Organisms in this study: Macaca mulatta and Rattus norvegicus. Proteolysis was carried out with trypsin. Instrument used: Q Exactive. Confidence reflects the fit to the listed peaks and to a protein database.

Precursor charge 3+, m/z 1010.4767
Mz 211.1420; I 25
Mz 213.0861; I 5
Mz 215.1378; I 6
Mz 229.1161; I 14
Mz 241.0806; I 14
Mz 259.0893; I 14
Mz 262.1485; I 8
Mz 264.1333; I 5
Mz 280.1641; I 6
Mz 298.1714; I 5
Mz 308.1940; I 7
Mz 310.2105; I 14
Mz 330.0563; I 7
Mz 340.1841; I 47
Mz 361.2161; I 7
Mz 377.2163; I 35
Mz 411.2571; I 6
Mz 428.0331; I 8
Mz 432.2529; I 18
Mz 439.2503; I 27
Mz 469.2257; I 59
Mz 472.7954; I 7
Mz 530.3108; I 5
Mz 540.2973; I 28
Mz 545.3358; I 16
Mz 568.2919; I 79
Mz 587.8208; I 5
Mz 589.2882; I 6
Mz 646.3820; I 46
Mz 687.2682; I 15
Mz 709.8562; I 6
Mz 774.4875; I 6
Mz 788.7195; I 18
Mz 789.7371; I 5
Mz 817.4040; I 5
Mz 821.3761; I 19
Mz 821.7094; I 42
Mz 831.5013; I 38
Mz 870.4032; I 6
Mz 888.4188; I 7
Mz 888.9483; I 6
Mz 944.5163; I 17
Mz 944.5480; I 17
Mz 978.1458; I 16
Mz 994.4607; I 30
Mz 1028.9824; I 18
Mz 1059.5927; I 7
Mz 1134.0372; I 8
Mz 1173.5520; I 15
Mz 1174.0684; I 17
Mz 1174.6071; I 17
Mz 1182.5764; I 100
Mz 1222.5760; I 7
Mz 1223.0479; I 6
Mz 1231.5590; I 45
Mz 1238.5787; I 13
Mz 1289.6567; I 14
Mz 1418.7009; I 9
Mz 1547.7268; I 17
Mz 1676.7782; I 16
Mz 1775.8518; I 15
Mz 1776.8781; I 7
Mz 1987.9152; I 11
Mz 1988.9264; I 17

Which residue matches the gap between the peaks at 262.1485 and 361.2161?
A gap of 99.0676 fits valine (V), residue mass 99.0684.

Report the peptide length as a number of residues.
Number of residues: 27.

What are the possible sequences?
VPLEEPPLS[Phospho]PDVEEEDDDLGKTLAVSR
Conf.: 99%
Not ruled out: none

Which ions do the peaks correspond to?
* 262.1485 = y2
* 361.2161 = y3
* 432.2529 = y4
* 545.3358 = y5
* 646.3820 = y6
* 831.5013 = y8
* 472.7954 = y9++
* 1059.5927 = y10
* 530.3108 = y10++
* 587.8208 = y11++
* 1289.6567 = y12
* 1418.7009 = y13
* 709.8562 = y13++
* 1547.7268 = y14
* 1676.7782 = y15
* 1775.8518 = y16
* 888.4188 = y16++
* 1987.9152 = y18
* 994.4607 = y18++
* 1231.5590 = y22++
* 310.2105 = b3
* 439.2503 = b4
* 568.2919 = b5
* 1028.9824 = y19-H3PO4++
* 1134.0372 = y21-H3PO4++
* 1182.5764 = y22-H3PO4++
* 1223.0479 = y22-NH3++
* 411.2571 = a4
* 540.2973 = a5
* 211.1420 = PL internal
* 213.0861 = PD internal
* 215.1378 = TL internal
* 229.1161 = VE internal
* 241.0806 = EE-H2O internal
* 259.0893 = EE internal
* 308.1940 = PPL internal
* 340.1841 = PLE internal
* 469.2257 = PLEE internal
* 687.2682 = PPLS[Phospho]PD internal
* 1988.9264 = y18 isotope

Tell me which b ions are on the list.
b3, b4 and b5.

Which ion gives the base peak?
The ion at m/z 1182.5764 is y22-H3PO4++, corresponding to the last 22 residues (PPLSPDVEEEDDDLGKTLAVSR), charge 2+ after loss of phosphoric acid.